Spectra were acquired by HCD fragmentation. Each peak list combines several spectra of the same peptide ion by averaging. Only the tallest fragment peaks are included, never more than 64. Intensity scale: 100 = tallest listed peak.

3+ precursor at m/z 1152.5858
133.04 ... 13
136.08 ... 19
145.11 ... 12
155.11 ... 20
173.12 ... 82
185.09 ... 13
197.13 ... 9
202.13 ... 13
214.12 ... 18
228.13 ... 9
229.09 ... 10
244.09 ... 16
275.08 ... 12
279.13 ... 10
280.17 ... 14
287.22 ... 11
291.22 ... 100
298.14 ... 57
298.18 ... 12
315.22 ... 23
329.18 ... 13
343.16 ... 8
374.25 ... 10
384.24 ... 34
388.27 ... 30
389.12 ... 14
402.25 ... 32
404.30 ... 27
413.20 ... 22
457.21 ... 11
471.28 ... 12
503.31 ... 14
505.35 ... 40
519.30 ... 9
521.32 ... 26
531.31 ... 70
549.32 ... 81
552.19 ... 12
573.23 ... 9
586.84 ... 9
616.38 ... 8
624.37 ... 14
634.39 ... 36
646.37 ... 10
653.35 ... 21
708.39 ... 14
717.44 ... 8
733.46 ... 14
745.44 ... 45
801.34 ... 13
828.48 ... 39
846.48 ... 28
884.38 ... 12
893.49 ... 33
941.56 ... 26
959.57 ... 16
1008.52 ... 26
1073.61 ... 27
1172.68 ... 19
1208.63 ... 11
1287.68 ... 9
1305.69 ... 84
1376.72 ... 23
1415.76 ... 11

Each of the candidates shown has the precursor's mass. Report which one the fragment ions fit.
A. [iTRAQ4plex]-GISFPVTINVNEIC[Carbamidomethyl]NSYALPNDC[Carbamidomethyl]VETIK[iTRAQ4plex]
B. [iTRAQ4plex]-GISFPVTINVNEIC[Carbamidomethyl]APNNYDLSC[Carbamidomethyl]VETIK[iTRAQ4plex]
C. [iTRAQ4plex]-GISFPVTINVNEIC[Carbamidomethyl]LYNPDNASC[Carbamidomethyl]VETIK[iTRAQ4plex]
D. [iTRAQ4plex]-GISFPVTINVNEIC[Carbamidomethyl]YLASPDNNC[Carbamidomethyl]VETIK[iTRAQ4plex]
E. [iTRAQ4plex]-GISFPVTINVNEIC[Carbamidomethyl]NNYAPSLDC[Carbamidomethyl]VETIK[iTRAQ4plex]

E
Count the b and y ions that match: 19 for A, 19 for B, 18 for C, 18 for D and 22 for E.

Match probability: 99%
Peak labels: 133.04 = C(cam) immonium, 136.08 = Y immonium, 145.11 = tag ion, 185.09 = int. PS, 197.13 = int. PV, 202.13 = b1+, 214.12 = int. NV, 228.13 = int. IN, 229.09 = int. NN, 244.09 = int. NE, 275.08 = int. C[Carbamidomethyl]N, 280.17 = int. PVT-H2O, 287.22 = a2+, 291.22 = y1+, 298.18 = int. PVT, 315.22 = b2+, 329.18 = int. TIN, 343.16 = int. VNE, 374.25 = a3+, 384.24 = b3-H2O+, 389.12 = int. C[Carbamidomethyl]NN, 402.25 = b3+, 404.30 = y2+, 413.20 = int. PSLD, 457.21 = int. NVNE, 505.35 = y3+, 521.32 = a4+, 531.31 = b4-H2O+, 549.32 = b4+, 552.19 = int. C[Carbamidomethyl]NNY, 573.23 = int. PSLDC[Carbamidomethyl], 616.38 = y4-H2O+, 624.37 = int. PVTINV, 634.39 = y4+, 646.37 = b5+, 653.35 = y10++, 717.44 = a6+, 733.46 = y5+, 745.44 = b6+, 828.48 = b7-H2O+, 846.48 = b7+, 893.49 = y6+, 941.56 = b8-H2O+, 959.57 = b8+, 1008.52 = y7+, 1073.61 = b9+, 1172.68 = b10+, 1208.63 = y9+, 1287.68 = y10-H2O+, 1305.69 = y10+, 1376.72 = y11+, 1415.76 = b12+